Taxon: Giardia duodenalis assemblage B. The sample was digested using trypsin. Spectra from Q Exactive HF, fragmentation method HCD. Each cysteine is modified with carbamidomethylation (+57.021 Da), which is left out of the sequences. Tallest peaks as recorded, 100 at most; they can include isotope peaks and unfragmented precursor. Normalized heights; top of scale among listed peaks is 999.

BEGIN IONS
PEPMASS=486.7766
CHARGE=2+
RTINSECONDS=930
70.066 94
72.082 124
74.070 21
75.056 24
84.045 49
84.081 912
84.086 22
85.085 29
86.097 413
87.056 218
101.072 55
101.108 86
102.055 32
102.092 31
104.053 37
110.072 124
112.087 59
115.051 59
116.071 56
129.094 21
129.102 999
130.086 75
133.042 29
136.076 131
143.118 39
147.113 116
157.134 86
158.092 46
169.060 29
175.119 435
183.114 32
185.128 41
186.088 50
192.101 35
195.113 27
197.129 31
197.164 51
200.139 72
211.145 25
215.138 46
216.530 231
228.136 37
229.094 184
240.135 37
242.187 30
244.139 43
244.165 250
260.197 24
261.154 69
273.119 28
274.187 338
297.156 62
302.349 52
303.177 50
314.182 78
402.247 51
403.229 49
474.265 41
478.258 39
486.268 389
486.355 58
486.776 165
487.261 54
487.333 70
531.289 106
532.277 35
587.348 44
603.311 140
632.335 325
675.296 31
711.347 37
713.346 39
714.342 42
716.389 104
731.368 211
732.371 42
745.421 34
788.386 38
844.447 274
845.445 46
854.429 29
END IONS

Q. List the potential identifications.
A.
- KLQAEIDR | 0.99

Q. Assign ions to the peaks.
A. imm(E-H2O) = 84.045, imm(K-NH3) = 84.081, imm(K-NH3) isotope = 85.085, imm(L/I) = 86.097, imm(Q) = 101.072, a1+ = 101.108, imm(E) = 102.055, imm(R-NH3) = 112.087, y1-NH3+ = 158.092, y1+ = 175.119, b2+ = 242.187, y2-NH3+ = 273.119, y3+ = 403.229, p-NH3++ = 478.258, p++ = 486.776, y4+ = 532.277, y5+ = 603.311, y6-NH3+ = 714.342, y6+ = 731.368, y6+ isotope = 732.371, y7+ = 844.447, y7+ isotope = 845.445
Looks chimeric with: GGNITEVQR (2+), giving b2+ = 115.051, b3+ = 229.094, y2+ = 303.177, y3+ = 402.247, y4+ = 531.289, y5+ = 632.335, y6+ = 745.421